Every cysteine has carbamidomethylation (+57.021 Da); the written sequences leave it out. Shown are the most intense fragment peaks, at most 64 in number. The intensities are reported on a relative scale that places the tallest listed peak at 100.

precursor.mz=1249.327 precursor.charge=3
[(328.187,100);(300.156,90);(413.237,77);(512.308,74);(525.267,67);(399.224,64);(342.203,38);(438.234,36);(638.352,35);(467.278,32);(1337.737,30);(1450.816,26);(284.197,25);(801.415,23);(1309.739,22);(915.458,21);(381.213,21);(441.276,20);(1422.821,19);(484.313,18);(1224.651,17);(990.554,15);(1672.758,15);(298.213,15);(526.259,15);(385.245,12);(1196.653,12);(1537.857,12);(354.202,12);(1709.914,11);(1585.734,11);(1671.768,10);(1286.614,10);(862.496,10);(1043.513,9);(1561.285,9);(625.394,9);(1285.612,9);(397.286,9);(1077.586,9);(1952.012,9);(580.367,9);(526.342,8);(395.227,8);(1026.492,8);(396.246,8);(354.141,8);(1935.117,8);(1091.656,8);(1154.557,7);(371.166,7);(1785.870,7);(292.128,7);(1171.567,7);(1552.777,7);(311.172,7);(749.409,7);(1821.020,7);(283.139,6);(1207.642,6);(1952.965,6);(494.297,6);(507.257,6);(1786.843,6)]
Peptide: VLDLAIPVNRPGQLQSFLLSGNQNQQNYLSGFSK [fairly confident, 90%]
PTMs: none; Theoretical neutral mass: 3744.9588 Da; Share of listed intensity explained: 64%; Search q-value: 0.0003; Precursor neutral mass: 3744.959 Da; Order not shown by the fragments: V1-D3, P7-R10, P11-L19, S20-Q23, F32-K34
Annotated peaks: 283.14: PGQ internal, 292.13: SGF internal, 298.21: LAI internal, 300.16: DLA internal, 311.17: PVN internal, 328.19: b3, 342.20: LDL internal, 371.17: QNQ internal, 381.21: y3, 413.24: LDLA internal, 438.23: y4, 441.28: b4, 484.31: a5, 494.30: b5-H2O, 507.26: y5-H2O, 512.31: b5, 525.27: y5, 625.39: b6, 638.35: y6, 801.42: y7, 915.46: y8, 1026.49: y9-NH3, 1043.51: y9, 1091.66: b10, 1154.56: y10-NH3, 1171.57: y10, 1285.61: y11, 1286.61: y11 M+1, 1552.78: y28-NH3++, 1561.29: y28++, 1671.77: y15, 1672.76: y15 M+1, 1709.91: y31++

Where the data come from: Digested with trypsin. The spectra were recorded with HCD fragmentation.